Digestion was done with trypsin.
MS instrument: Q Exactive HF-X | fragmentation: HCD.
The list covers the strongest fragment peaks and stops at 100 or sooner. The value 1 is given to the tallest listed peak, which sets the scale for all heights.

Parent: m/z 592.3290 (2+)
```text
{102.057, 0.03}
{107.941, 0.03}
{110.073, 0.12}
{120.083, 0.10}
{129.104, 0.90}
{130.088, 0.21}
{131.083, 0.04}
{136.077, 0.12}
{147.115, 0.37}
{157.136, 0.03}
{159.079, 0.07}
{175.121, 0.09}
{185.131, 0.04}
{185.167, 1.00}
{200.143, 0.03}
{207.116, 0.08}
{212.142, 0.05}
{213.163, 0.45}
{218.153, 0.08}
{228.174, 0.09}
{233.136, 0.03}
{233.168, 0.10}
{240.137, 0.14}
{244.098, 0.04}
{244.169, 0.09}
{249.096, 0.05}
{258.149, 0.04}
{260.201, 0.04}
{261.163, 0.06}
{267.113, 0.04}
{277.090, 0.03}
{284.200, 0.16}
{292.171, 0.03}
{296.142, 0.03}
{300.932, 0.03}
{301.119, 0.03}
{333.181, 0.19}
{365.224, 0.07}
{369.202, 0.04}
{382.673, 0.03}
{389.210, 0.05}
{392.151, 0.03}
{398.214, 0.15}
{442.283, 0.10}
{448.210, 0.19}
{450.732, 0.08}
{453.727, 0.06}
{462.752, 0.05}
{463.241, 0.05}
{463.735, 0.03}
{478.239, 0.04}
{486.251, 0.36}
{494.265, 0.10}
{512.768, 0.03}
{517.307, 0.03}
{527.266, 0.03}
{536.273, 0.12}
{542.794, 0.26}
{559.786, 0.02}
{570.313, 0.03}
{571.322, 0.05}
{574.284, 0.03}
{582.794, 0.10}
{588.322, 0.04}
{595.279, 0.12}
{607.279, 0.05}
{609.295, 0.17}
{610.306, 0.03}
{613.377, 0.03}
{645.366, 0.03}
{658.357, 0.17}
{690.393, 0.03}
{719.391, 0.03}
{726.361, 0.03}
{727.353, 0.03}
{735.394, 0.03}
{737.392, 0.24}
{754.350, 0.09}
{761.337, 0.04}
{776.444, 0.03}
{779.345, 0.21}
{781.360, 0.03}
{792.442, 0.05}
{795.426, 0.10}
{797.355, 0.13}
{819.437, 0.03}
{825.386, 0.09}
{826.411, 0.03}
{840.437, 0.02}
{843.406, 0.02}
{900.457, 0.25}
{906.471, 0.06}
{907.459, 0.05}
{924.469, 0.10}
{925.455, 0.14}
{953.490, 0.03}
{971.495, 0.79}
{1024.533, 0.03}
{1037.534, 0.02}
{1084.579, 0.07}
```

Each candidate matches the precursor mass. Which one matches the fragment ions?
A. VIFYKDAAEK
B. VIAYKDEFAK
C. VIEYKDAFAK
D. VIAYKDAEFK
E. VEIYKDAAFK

Option: B; peptide: VIAYKDEFAK.

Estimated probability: 99%
Fragment assignments: 147.115 -> y1, 218.153 -> y2, 365.224 -> y3, 494.265 -> y4, 609.295 -> y5, 737.392 -> y6, 369.202 -> y6²⁺, 900.457 -> y7, 450.732 -> y7²⁺, 971.495 -> y8, 486.251 -> y8²⁺, 1084.579 -> y9, 542.794 -> y9²⁺, 213.163 -> b2, 284.200 -> b3, 690.393 -> b6, 819.437 -> b7, 1037.534 -> b9, 129.104 -> y1-H2O, 130.088 -> y1-NH3, 200.143 -> y2-H2O, 953.490 -> y8-H2O, 185.167 -> a2, 157.136 -> internal IA-CO, 185.131 -> internal IA, 292.171 -> internal YK, 392.151 -> internal DEF, 478.239 -> internal AYKD, 102.057 -> imm E, 120.083 -> imm F, 136.077 -> imm Y